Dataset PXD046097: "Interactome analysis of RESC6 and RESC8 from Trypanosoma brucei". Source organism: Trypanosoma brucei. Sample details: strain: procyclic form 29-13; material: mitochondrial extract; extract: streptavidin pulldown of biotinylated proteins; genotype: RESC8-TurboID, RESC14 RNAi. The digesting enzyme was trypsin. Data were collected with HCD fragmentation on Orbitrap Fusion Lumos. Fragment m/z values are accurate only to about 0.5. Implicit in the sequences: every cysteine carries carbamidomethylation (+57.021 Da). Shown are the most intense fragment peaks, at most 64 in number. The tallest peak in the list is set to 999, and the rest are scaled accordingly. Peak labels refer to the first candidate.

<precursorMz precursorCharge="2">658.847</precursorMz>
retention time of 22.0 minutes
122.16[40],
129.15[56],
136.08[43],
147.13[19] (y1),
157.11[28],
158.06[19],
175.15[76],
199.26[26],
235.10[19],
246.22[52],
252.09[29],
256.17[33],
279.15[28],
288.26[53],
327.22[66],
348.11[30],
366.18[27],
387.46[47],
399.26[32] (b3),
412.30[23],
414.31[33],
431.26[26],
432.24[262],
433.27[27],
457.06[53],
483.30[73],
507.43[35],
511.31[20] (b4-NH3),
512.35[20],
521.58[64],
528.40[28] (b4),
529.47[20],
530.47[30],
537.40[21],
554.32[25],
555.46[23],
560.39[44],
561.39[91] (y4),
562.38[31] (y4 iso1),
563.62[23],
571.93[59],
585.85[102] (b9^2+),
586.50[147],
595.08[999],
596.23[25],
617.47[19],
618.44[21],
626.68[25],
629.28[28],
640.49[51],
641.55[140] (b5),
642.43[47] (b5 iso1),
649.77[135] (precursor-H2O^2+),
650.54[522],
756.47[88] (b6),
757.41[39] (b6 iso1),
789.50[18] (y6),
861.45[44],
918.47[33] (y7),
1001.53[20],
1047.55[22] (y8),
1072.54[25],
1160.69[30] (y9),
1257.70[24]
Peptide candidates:
1) RIEEIDREEK (very strong, 99%)
Modifications: none
Monoisotopic mass: 1315.6732 Da
Bond coverage: 7 of 9
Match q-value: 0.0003
Measured neutral mass: 1315.679 Da
Stretches of unproven order: R7-E9